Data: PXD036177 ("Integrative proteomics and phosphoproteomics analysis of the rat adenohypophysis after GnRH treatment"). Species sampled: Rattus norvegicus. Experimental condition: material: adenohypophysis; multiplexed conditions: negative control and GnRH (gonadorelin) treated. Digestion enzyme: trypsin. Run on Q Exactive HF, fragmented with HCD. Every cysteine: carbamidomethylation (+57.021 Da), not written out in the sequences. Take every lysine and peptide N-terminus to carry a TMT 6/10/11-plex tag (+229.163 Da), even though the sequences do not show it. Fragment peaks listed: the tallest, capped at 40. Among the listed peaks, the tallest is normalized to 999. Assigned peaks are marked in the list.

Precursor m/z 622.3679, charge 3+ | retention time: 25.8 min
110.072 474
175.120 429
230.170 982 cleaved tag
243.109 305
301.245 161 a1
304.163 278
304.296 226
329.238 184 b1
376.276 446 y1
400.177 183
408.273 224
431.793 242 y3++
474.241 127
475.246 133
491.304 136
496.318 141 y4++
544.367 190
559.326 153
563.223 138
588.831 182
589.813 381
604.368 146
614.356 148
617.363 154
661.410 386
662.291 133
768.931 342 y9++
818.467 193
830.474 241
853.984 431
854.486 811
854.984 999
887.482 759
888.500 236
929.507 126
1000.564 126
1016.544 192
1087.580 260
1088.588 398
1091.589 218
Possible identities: {"VSIESEEKEK": "highly likely, 90%"}
Precursor error: +3.0 ppm
Intensity explained: 21%
Bonds covered: 4 of 9
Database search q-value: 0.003
Protein: Arginyl-tRNA--protein transferase 1 (Ate1, A0A8I6AL43)
Location: 149-158
Precursor neutral mass: 1864.082 Da
Stretches of unproven order: S2-E6, K8-E9